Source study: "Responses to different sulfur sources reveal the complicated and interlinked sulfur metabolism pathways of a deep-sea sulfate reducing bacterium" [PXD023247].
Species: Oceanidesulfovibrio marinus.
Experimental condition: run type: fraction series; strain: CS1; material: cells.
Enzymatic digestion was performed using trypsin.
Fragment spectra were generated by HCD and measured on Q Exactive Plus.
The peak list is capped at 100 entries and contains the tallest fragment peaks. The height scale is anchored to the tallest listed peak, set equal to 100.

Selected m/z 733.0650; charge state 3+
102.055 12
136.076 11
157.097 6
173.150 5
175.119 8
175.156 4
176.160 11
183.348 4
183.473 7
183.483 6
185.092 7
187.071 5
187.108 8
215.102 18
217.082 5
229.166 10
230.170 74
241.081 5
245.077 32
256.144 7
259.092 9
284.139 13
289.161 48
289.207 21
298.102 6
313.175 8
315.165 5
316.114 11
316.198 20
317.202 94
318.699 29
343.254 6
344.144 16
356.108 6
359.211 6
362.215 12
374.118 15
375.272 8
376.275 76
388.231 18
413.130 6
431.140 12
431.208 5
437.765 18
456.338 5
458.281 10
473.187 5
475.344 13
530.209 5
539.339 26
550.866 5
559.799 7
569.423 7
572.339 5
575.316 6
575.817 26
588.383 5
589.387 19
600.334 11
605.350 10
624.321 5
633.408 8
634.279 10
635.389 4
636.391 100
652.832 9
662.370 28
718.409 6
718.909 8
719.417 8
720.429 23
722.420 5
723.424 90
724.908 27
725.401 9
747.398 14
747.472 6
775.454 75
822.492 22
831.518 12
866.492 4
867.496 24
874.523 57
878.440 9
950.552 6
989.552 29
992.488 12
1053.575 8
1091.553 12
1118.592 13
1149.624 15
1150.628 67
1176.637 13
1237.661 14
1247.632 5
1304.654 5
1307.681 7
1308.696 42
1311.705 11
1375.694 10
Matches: {"[TMT6plex]-EVFGIVDEEGAVSPYK[TMT6plex]": "99%"}
Modifications: a TMT 6/10/11-plex tag on the N-terminus and a TMT 6/10/11-plex tag on K16 | Elemental formula: C95[13C]8H159N19[15N]2O31 | Matched intensity: 46% | Protein: Rho termination factor, N-terminal domain (DQK91_04380, A0A6P1ZP84) | Location: 34-49 | Organism: Oceanidesulfovibrio marinus | Neutral mass: 2196.173 Da | Stretches of unproven order: none
Fragment assignments:
102.055  imm. E
136.076  imm. Y
230.170  tag ion
298.102  int(EEG-H2O)
315.165  int(GAVS)
316.114  int(EEG)
318.699  y3++
344.144  int(VDE)
356.108  int(DEE-H2O)
359.211  b1+
362.215  y4++
374.118  int(DEE)
376.275  y1+
431.140  int(DEEG)
458.281  b2+
473.187  int(VDEE)
539.339  y2+
605.350  b3+
636.391  y3+
662.370  b4+
723.424  y4+
775.454  b5+
822.492  y5+
874.523  b6+
950.552  y7+
989.552  b7+
1118.592  b8+
1247.632  b9+
1304.654  b10+
1375.694  b11+
Further peaks fit a co-eluting peptide: [TMT6plex]-SPWFMNVK[TMT6plex]/2 at m/z 733.92, with y2+ 475.344, y3+ 589.387, b3+ 600.334, y4+ 720.429, b4+ 747.398, y5+ 867.496, b5+ 878.440, b6+ 992.488, y6+ 1053.575, b7+ 1091.553, y7+ 1150.628